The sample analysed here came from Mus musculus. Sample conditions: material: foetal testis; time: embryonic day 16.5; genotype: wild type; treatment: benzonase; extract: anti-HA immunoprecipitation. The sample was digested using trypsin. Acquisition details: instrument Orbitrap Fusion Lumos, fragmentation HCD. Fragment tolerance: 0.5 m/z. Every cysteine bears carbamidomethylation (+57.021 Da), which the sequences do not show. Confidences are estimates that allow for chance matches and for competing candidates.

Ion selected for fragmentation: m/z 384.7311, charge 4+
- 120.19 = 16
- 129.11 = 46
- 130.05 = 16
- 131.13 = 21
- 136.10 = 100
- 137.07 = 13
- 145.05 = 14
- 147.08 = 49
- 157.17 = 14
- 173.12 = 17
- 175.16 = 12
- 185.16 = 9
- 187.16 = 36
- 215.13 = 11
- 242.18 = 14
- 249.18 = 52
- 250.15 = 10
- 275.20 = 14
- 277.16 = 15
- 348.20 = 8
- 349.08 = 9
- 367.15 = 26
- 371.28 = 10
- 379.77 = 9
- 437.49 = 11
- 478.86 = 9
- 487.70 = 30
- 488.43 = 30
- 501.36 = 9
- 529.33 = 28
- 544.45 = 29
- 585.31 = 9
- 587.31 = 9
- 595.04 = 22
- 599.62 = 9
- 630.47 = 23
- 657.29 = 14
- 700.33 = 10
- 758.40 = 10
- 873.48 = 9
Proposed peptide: YIATITDKELLKK
Assignment confidence: near certain
Monoisotopic mass: 1534.8970 Da
Mass error: -1.1 ppm
Intensity explained: 54%
Bond coverage: 8 of 12
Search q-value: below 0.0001
Order not shown by the fragments: Y1-I2, T4-I5, K8-E9
Labelled peaks: 129.11 (y1-H2O), 136.10 (Imm-Y), 147.08 (y1), 249.18 (a2), 275.20 (y2), 277.16 (b2), 348.20 (b3), 379.77 (y6^2+), 437.49 (y7^2+), 487.70 (y8^2+), 501.36 (y4), 544.45 (y9^2+ or b5-H2O), 595.04 (y10^2+), 630.47 (y5 or y11^2+), 758.40 (y6), 873.48 (y7)